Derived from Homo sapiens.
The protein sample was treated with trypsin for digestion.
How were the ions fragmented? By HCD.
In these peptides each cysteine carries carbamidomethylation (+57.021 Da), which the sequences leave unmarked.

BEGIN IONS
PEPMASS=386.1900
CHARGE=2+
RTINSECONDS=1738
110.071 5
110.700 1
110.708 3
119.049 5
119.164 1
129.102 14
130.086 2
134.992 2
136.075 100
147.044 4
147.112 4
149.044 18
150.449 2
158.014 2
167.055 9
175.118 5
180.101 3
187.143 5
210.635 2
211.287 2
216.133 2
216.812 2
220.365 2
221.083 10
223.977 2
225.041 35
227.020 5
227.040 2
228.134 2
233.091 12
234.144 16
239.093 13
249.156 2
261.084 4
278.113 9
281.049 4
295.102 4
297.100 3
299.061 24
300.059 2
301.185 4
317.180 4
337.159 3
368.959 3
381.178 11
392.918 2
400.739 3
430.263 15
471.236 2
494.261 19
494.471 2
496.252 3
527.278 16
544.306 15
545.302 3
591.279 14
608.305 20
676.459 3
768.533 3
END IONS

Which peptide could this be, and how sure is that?
YNLM[Oxidation]SK (0.85)

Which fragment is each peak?
mz,ion
136.075,imm(Y)
608.305,y5+
494.261,y4+
234.144,y2+
430.263,y4-CH4SO+
544.306,y5-CH4SO+
591.279,y5-NH3+
129.102,y1-H2O+
381.178,y3+
278.113,b2+
317.180,y3-CH4SO+
147.112,y1+
261.084,b2-NH3+
228.134,internal-NL
216.133,y2-H2O+
130.086,y1-NH3+

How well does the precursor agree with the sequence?
m/z (calc) = 386.1889; error = +2.8 ppm.

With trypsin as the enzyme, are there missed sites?
No.

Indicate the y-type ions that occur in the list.
y1, y2, y3, y4 and y5.